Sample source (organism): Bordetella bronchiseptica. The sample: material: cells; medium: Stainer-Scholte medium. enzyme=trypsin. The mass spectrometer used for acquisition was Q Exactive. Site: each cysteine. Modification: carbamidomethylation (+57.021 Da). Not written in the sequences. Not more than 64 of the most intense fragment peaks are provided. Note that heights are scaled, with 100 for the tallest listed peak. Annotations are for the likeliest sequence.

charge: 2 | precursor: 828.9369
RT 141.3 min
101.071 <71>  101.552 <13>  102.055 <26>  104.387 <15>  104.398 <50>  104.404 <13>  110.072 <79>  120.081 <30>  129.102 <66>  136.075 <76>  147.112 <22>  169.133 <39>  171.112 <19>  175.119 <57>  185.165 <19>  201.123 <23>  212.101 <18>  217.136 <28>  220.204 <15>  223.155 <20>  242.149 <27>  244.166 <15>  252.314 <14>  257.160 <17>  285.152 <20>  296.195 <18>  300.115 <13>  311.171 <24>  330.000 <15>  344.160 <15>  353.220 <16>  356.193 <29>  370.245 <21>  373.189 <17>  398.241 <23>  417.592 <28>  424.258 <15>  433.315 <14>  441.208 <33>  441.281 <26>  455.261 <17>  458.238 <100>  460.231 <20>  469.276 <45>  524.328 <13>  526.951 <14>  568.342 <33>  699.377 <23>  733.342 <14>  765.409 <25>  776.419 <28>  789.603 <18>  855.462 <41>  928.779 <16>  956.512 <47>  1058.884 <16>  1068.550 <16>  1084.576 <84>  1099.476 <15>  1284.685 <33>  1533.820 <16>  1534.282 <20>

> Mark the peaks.
175.119 (y1+ +R), 458.238 (y4+ +PGE), 699.377 (y6+ +LQ), 855.462 (y8+ +GV), 956.512 (y9+ +T), 1084.576 (y10+ +Q), 1284.685 (y12+ +SI), 373.189 (b3+ +LMQ), 344.160 (y3-NH3+), 441.208 (y4-NH3+), 217.136 (a2+), 398.241 (int(GVLQ)), 101.071 (imm. Q), 102.055 (imm. E)

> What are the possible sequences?
1. LMQSIQTGVLQPGER, 0.99